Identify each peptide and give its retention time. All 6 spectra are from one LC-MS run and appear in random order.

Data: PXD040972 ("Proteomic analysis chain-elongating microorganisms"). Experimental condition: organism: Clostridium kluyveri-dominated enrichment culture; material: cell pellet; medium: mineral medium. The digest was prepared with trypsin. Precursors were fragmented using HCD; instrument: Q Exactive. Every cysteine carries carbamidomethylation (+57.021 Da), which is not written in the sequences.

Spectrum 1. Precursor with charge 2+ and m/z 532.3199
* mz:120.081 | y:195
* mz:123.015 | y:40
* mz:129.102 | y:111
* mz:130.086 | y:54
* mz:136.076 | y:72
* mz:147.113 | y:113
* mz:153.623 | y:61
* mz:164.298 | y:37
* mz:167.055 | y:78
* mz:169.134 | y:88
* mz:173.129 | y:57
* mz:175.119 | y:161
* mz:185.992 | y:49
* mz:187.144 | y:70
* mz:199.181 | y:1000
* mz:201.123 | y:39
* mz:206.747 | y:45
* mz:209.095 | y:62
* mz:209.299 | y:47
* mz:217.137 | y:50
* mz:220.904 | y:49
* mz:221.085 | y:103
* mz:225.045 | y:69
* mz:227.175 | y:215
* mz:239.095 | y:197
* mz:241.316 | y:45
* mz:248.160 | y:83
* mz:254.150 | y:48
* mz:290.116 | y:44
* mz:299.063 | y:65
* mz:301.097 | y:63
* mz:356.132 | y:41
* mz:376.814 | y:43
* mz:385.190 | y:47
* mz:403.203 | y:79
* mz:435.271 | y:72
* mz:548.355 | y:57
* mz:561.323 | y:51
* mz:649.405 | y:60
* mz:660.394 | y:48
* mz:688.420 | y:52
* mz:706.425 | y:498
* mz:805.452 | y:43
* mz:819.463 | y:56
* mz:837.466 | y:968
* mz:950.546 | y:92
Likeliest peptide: LIMGTLIFR
Confidence in the match: near certain
Ion assignments:
175.12	y1
435.27	y3
548.36	y4
649.41	y5
706.43	y6
837.47	y7
950.55	y8
227.18	b2
688.42	y6-H2O
199.18	a2
290.12	int(MGT)
403.20	int(IMGT)
120.08	immonium F
Recorded at 101.6 min

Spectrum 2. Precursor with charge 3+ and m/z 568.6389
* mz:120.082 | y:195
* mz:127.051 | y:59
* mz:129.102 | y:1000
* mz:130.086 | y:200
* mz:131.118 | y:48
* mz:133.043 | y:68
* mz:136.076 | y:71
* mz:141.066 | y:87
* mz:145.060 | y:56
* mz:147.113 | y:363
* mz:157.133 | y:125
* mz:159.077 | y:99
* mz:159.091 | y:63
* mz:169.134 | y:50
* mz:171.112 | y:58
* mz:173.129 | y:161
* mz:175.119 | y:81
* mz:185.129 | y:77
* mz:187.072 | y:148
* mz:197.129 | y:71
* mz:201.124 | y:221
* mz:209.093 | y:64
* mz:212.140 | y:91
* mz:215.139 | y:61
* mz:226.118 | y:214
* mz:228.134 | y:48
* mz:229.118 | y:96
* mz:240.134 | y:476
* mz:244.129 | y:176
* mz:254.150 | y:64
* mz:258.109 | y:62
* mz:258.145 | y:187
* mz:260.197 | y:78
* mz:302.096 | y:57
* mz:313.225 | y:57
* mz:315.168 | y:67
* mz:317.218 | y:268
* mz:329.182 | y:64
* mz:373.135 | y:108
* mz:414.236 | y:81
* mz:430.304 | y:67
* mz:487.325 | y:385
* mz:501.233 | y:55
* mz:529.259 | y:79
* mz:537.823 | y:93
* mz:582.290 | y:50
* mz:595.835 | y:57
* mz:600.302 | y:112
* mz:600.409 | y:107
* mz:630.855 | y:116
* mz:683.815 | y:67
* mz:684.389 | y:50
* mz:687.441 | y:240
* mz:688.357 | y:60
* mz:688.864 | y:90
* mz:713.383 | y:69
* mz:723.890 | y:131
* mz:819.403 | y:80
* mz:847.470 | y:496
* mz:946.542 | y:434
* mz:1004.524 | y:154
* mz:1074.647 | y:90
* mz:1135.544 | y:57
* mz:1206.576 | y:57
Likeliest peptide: GSIADADKVCSIGLGLK
Confidence in the match: near certain
Ion assignments:
147.11	y1
260.20	y2
317.22	y3
430.30	y4
487.33	y5
600.41	y6
687.44	y7
847.47	y8
946.54	y9
1074.65	y10
537.82	y10^2
630.86	y12^2
723.89	y14^2
145.06	b2
258.15	b3
329.18	b4
129.10	y1-H2O
130.09	y1-NH3
127.05	b2-H2O
240.13	b3-H2O
157.13	int(IA-CO)
159.08	int(AD-CO)
171.11	int(IG)
173.13	int(SI-CO)
185.13	int(IA)
187.07	int(AD)
201.12	int(SI)
228.13	int(GLG)
244.13	int(DK)
258.11	int(ADA)
302.10	int(DAD)
315.17	int(ADK)
373.14	int(ADAD)
414.24	int(ADKV)
133.04	immonium C(cam)
Recorded at 78.6 min

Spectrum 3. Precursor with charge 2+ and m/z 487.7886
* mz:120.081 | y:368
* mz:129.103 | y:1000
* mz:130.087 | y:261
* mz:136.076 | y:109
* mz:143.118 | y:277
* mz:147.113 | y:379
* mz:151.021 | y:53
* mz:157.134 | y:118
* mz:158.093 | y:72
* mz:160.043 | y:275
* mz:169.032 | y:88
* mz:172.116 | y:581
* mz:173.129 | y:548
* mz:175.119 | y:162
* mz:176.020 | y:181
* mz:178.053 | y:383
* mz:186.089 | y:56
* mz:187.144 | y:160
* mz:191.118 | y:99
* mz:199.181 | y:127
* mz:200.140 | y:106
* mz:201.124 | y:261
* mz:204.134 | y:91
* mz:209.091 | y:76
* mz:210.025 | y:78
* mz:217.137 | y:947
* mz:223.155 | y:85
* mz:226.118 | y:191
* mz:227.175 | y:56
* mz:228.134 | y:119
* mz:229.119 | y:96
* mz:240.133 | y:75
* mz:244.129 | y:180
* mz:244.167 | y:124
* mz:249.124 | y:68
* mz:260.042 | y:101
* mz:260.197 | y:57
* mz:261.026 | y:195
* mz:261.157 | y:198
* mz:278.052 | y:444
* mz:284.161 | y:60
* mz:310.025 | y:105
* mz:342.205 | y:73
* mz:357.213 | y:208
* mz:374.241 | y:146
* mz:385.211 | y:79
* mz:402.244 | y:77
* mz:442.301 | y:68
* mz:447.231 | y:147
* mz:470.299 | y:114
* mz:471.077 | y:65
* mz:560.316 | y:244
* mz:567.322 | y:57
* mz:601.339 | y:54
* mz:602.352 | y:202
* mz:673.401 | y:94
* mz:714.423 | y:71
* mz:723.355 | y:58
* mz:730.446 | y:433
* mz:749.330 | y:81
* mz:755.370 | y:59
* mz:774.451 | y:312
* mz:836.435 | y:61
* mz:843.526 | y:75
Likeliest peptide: MIKDILNK
Confidence in the match: near certain
Ion assignments:
147.11	y1
261.16	y2
374.24	y3
244.17	y4^2
602.35	y5
730.45	y6
843.53	y7
601.34	b5
714.42	b6
129.10	y1-H2O
130.09	y1-NH3
244.13	y2-NH3
357.21	y3-NH3
470.30	y4-NH3
217.14	a2
342.21	int(DIL)
Recorded at 34.1 min

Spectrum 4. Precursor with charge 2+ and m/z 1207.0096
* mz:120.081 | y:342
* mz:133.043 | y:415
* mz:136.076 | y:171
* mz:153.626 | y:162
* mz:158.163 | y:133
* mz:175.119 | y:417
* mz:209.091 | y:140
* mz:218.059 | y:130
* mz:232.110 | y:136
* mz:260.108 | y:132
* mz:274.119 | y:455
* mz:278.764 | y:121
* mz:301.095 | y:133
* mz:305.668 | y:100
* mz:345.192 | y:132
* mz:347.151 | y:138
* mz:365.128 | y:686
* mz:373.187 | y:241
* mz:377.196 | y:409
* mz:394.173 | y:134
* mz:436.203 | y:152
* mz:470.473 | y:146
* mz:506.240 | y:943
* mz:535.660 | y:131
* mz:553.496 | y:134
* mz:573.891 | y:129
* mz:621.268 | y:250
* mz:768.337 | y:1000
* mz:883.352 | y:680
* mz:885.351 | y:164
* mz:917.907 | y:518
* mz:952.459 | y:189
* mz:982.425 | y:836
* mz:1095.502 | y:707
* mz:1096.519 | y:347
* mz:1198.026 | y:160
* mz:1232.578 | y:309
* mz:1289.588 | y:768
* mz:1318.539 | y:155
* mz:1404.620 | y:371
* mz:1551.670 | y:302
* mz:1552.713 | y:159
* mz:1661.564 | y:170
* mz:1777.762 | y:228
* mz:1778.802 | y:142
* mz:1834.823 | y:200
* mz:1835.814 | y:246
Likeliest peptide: FGCVDGPEFDGHLVDFDEAMR
Confidence in the match: near certain
Ion assignments:
175.12	y1
377.20	y3
506.24	y4
621.27	y5
768.34	y6
883.35	y7
982.43	y8
1095.50	y9
1232.58	y10
1289.59	y11
1404.62	y12
1551.67	y13
1777.76	y15
1834.82	y16
917.91	y16^2
365.13	b3
1318.54	b12
1198.03	precursor-H2O^2
218.06	int(GC)
232.11	int(CV-CO)
260.11	int(CV)
120.08	immonium F
133.04	immonium C(cam)
1835.81	y16 iso1
Recorded at 106.4 min

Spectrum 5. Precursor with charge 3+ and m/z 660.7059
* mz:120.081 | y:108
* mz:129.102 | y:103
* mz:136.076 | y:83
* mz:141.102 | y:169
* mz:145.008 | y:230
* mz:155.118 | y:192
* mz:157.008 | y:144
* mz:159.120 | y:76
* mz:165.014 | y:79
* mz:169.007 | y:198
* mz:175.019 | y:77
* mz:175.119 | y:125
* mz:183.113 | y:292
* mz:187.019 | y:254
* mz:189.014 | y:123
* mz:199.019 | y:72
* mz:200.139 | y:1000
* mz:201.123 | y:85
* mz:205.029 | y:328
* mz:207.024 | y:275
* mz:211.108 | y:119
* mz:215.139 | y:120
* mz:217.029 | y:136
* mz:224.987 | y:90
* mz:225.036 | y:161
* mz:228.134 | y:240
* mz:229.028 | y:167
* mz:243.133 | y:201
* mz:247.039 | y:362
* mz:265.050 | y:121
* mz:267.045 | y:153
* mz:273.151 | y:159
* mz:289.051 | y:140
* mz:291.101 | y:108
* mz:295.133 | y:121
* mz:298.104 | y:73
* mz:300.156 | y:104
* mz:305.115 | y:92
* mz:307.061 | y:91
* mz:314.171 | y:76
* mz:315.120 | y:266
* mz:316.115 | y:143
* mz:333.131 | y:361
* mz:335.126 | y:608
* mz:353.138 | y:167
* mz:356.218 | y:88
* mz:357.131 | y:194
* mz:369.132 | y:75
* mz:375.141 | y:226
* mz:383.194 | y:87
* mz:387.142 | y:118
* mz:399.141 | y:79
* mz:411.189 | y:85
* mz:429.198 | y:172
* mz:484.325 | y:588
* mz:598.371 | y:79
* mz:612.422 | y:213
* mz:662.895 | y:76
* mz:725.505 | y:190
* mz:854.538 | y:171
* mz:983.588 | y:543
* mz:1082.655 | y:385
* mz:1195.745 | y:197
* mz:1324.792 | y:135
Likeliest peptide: NLEDALELVEELKPLVR
Confidence in the match: near certain
Ion assignments:
175.12	y1
484.33	y4
612.42	y5
725.51	y6
854.54	y7
983.59	y8
1082.66	y9
1195.75	y10
598.37	y10^2
1324.79	y11
662.90	y11^2
228.13	b2
211.11	b2-NH3
200.14	a2
298.10	int(EDA-H2O)
300.16	int(DAL)
314.17	int(ALE)
316.12	int(EDA)
356.22	int(LEL)
429.20	int(LEDA)
Recorded at 123.7 min

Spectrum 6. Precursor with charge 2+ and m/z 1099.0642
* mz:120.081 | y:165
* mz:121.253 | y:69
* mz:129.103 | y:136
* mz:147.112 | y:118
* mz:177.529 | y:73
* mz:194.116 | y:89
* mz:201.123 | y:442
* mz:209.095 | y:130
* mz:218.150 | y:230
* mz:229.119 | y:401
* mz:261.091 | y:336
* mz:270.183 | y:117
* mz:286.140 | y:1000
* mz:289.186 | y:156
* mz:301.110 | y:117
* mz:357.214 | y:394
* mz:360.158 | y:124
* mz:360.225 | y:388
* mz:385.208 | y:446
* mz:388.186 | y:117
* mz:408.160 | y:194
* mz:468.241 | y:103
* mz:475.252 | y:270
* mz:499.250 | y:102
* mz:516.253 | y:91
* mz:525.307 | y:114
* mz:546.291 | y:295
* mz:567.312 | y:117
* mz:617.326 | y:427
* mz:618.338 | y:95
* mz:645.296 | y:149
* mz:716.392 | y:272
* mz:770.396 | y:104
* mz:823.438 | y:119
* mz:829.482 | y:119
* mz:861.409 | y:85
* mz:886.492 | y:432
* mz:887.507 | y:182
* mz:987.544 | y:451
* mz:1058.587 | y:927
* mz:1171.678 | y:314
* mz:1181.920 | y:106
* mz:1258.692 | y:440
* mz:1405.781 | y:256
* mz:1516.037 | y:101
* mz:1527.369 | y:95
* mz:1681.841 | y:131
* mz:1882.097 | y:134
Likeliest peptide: DLGVMEFFSIATGIVAADAAAK
Confidence in the match: near certain
Ion assignments:
147.11	y1
218.15	y2
289.19	y3
360.23	y4
475.25	y5
546.29	y6
617.33	y7
716.39	y8
829.48	y9
886.49	y10
987.54	y11
1058.59	y12
1171.68	y13
1258.69	y14
1405.78	y15
229.12	b2
286.14	b3
385.21	b4
516.25	b5
645.30	b6
129.10	y1-H2O
201.12	a2
357.21	a4
261.09	int(ME)
270.18	int(LGV)
360.16	int(VME)
408.16	int(MEF)
120.08	immonium F
Recorded at 145.8 min